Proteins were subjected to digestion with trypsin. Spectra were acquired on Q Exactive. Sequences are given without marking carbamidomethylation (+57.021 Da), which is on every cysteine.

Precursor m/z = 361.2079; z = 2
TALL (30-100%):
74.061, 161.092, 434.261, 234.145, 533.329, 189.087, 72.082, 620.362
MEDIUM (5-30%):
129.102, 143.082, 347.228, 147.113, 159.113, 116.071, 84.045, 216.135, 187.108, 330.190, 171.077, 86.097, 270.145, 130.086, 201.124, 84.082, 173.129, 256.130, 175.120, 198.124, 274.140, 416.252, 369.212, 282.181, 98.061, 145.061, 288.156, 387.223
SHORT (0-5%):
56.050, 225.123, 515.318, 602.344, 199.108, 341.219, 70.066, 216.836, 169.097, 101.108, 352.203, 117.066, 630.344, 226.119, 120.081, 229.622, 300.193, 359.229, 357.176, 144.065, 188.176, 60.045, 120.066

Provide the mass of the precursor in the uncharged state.
Take the m/z, subtract 1.00728, multiply what remains by 2, and you get 720.401 Da.

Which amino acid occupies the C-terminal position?
Lysine [K].

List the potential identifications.
#1 TSVSLSK (confident, 99%)

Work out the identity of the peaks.
60.045: imm S, 72.082: imm V, 74.061: a1, 84.082: imm K-NH3, 86.097: imm L/I, 101.108: imm K, 129.102: y1-H2O, 130.086: y1-NH3, 147.113: y1, 159.113: internal SV-CO, 161.092: a2, 169.097: internal SV-H2O, 171.077: b2-H2O, 173.129: internal SL-CO, 187.108: internal SV, 189.087: b2, 201.124: internal SL, 216.135: y2-H2O, 234.145: y2, 256.130: internal SVS-H2O, 270.145: b3-H2O, 274.140: internal SVS, 282.181: internal VSL-H2O, 288.156: b3, 300.193: internal VSL, 347.228: y3, 352.203: precursor-H2O++, 357.176: b4-H2O, 387.223: internal SVSL, 416.252: y4-H2O, 434.261: y4, 515.318: y5-H2O, 533.329: y5, 620.362: y6

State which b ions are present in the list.
b2 and b3.